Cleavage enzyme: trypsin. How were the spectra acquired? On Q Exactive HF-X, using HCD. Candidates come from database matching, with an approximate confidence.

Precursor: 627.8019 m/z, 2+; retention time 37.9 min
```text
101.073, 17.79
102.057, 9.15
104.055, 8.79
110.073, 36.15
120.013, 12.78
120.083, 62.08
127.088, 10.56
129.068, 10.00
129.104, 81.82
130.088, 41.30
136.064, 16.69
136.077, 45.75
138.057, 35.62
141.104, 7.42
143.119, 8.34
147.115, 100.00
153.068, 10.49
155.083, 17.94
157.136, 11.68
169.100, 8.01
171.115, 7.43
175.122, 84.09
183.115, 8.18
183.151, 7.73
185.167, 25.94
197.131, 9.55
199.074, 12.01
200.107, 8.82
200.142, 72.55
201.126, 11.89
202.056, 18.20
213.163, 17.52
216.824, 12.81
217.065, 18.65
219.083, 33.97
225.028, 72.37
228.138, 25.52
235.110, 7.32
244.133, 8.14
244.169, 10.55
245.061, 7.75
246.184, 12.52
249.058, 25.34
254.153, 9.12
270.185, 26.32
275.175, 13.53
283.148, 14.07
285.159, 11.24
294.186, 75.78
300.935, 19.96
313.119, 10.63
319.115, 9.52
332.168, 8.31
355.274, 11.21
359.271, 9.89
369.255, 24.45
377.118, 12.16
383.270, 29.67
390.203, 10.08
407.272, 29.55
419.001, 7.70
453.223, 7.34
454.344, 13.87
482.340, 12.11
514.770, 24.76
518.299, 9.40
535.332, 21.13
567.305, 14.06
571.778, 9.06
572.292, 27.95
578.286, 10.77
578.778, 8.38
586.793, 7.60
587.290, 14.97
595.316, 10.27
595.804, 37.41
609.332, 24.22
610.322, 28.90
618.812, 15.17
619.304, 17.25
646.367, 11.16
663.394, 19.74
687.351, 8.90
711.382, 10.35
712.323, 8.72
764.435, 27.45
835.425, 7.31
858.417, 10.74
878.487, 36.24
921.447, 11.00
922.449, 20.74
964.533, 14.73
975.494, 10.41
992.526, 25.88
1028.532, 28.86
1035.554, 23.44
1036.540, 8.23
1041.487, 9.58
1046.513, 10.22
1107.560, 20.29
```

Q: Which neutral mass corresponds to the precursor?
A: The neutral mass is 1253.589 Da, from (m/z − 1.00728) × 2.

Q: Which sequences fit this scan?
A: M[+15.9949]N[+0.9840]NNTQQLFK
Match confidence: fairly high, 95%
Also possible: none in contention

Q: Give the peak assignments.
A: immonium Q = 101.073, immonium M = 104.055, immonium F = 120.083, y(1)-H2O = 129.104, y(1)-NH3 = 130.088, y(1) = 147.115, b(2)-CH4SO = 199.074, b(2)-H2O = 245.061, y(2) = 294.186, b(3)-CH4SO = 313.119, b(3) = 377.118, y(3) = 407.272, y(4)-NH3 = 518.299, y(4) = 535.332, p-CH4SO^2 = 595.804, y(5)-NH3 = 646.367, y(5) = 663.394, y(6) = 764.435, y(7) = 878.487, y(8) = 992.526, y(9) = 1107.560

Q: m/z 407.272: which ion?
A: m/z 407.272 is identified as y(3), representing the last 3 residues (LFK), charge 1+.

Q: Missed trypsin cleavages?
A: Zero missed sites.